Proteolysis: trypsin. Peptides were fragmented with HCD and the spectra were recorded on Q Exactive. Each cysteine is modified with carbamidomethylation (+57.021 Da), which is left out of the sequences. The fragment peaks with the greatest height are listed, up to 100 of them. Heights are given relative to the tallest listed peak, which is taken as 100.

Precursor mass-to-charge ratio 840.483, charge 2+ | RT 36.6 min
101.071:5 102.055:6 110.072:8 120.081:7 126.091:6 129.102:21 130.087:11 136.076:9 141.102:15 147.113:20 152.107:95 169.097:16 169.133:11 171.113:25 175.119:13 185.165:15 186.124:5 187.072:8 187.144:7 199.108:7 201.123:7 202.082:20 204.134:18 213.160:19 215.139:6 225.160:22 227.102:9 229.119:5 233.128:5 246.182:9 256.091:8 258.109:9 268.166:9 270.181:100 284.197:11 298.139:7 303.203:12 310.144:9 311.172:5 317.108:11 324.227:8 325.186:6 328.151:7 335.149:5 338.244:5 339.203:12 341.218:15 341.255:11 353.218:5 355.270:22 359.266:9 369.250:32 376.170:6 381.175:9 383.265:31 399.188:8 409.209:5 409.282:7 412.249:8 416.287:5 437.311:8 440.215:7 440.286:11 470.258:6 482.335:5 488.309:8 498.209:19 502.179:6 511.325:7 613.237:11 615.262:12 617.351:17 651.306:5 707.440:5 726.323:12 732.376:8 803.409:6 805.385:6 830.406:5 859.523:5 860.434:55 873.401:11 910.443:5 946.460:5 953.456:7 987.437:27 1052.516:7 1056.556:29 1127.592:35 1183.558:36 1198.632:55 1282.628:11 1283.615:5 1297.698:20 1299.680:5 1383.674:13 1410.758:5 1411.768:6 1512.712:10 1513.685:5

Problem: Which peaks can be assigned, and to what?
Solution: y1 +K (147.11), y2 +V (246.18), y3 +L (359.27), y4 +E (488.31), y5 +E (617.35), y6 +D (732.38), y7 +A (803.41), y8 +G (860.43), y9 +K[+68.0262] (1056.56), y10 +A (1127.59), y11 +A (1198.63), y12 +V (1297.70), b2 +IG (171.11), b3 +V (270.18), b4 +L (383.27), b5 +V (482.34), y1-H2O (129.10), y1-NH3 (130.09), y3-H2O (341.26), a4 (355.27), LVA internal (284.20), AK[+68.0262]G internal (325.19), AAK[+68.0262] internal (339.20), GVLV internal (369.25), K[+68.0262]GAD internal (440.22), immonium E (102.06)

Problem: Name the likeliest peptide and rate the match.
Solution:
1. IGVLVAAK[+68.0262]GADEELVK 99%

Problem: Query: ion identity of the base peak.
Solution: The peak at m/z 270.181 belongs to b3, i.e. the first 3 residues (IGV), charge 1+.

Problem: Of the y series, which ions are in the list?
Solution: y1, y2, y3, y4, y5, y6, y7, y8, y9, y10, y11 and y12.

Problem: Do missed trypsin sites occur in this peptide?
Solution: None were missed.